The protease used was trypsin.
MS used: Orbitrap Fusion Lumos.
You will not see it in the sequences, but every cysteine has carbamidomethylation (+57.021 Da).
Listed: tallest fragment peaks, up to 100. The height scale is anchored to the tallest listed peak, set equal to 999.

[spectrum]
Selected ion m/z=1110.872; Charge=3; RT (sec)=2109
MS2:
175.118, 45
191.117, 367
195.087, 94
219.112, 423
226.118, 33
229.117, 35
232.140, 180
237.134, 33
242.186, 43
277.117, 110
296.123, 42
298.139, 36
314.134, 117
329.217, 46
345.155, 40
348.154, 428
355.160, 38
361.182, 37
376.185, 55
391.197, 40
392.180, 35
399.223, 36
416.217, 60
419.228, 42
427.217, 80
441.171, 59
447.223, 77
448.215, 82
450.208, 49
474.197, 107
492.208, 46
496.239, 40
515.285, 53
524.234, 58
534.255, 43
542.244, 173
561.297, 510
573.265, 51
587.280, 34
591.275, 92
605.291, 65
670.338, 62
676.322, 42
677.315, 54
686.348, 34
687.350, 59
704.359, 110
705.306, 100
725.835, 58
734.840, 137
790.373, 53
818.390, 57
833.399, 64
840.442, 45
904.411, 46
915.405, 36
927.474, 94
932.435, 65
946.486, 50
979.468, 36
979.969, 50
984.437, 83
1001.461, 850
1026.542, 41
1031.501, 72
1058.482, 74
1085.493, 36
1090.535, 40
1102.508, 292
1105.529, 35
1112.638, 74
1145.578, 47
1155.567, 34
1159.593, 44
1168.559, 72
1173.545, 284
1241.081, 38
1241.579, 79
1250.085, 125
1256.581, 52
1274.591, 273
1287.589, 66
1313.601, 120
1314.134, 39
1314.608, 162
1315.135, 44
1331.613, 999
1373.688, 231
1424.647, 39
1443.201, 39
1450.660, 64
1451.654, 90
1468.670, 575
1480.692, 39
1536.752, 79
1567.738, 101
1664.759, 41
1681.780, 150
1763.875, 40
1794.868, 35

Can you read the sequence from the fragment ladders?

The 3+ precursor at m/z 1110.872 corresponds to a neutral mass of 3329.594 Da.

In the y series, reading runs from the C-terminus and begins at water plus a proton (19.018):
y1 175.118: +156.100 = R
y2 232.140: +57.022 = G
y3 361.182: +129.042 = E
y4 448.215: +87.033 = S
y5 561.297: +113.082 = L/I
y6 676.322: +115.025 = D
y7 790.373: +114.051 = N
y8 904.411: +114.038 = N
y9 1001.461: +97.050 = P
y10 1102.508: +101.047 = T
y11 1173.545: +71.037 = A
y12 1274.591: +101.046 = T
y13 1331.613: +57.022 = G
y14 1468.670: +137.057 = H
y15 1567.738: +99.068 = V
y16 1681.780: +114.042 = N
y17 1794.868: +113.088 = L/I
Step from the last y ion to MH+: 1535.73 = a gap of unknown composition

b ladder, starting at 1.007 for a proton, read from the N-terminus:
b2 219.112: +218.105 = a mass that would fit A + F
b3 348.154: +129.042 = E
b4 447.223: +99.069 = V
b5 534.255: +87.032 = S
b6 591.275: +57.020 = G
b7 704.359: +113.084 = L/I
b 1145.578: +441.219 = a gap of unknown composition
b 1373.688: +228.110 = a mass that would fit D + L/I, or E + V, or M + P
b 1536.752: +163.064 = Y
b 1763.875: +227.123 = a mass that would fit A + R, or L/I + N, or Q + V

The steps fix {218.105}EVSGL{441.219}{228.110}YLNVHGTATPNNDLSEGR, where a mass stands for residues that they leave open. L stands for leucine or isoleucine, which have the same mass.

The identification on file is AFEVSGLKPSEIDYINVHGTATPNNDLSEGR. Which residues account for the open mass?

- AF: calculated 218.106, observed 218.105
- KPSE: calculated 441.222, observed 441.219
- ID: calculated 228.111, observed 228.110
Total: 3329.616 Da calculated, 3329.594 Da from the precursor.

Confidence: almost certain
Ions assigned: 175.118 y1 | 232.140 y2 | 361.182 y3 | 448.215 y4 | 561.297 y5 | 676.322 y6 | 790.373 y7 | 904.411 y8 | 1001.461 y9 | 1102.508 y10 | 1173.545 y11 | 587.280 y11^2 | 1274.591 y12 | 1331.613 y13 | 1468.670 y14 | 734.840 y14^2 | 1567.738 y15 | 1681.780 y16 | 1794.868 y17 | 979.468 y18^2 | 1250.085 y23^2 | 1314.134 y24^2 | 219.112 b2 | 348.154 b3 | 447.223 b4 | 534.255 b5 | 591.275 b6 | 704.359 b7 | 1145.578 b11 | 1373.688 b13 | 687.350 b13^2 | 1536.752 b14 | 1763.875 b16 | 984.437 y9-NH3 | 1256.581 y12-H2O | 1313.601 y13-H2O | 1450.660 y14-H2O | 1451.654 y14-NH3 | 725.835 y14-H2O^2 | 1664.759 y16-NH3 | 1241.081 y23-H2O^2 | 1241.579 y23-NH3^2 | 573.265 b6-H2O | 686.348 b7-H2O | 191.117 a2 | 419.228 a4 | 195.087 int HG | 229.117 int EV | 237.134 int VH | 242.186 int LK | 277.117 int FE | 296.123 int PSE-H2O | 314.134 int PSE | 376.185 int FEV | 391.197 int YIN | 392.180 int IDY | 427.217 int PSEI | 441.171 int PNND | 542.244 int PSEID | 705.306 int PSEIDY | 979.969 y18^2 13C | 1314.608 y13-H2O 13C